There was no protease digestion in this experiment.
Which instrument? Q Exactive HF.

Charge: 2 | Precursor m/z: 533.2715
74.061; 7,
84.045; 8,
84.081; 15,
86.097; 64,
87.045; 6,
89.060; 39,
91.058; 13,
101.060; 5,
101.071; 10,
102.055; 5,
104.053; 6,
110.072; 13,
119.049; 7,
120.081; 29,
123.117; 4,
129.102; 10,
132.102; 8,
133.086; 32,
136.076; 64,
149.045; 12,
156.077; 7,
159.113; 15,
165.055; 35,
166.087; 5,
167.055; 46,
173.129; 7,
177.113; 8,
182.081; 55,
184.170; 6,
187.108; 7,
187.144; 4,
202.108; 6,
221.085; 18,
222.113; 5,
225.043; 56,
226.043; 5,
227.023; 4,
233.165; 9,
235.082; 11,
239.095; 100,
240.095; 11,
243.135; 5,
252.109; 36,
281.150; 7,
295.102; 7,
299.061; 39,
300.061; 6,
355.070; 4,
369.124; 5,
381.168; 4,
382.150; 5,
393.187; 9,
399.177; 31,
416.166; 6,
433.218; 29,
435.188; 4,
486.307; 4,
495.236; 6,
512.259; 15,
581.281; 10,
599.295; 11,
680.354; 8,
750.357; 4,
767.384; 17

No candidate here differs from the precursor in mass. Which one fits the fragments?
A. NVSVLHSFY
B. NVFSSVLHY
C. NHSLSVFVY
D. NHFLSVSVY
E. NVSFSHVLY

D

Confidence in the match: almost certain
Fragment assignments: immonium L/I = 86.10; immonium H = 110.07; immonium F = 120.08; immonium Y = 136.08; y1 = 182.08; b2-NH3 = 235.08; b2 = 252.11; y2 = 281.15; b3-H2O = 381.17; b3-NH3 = 382.15; b3 = 399.18; b4-NH3 = 495.24; b4 = 512.26; b5-H2O = 581.28; b5 = 599.30; b6-H2O = 680.35; b7-H2O = 767.38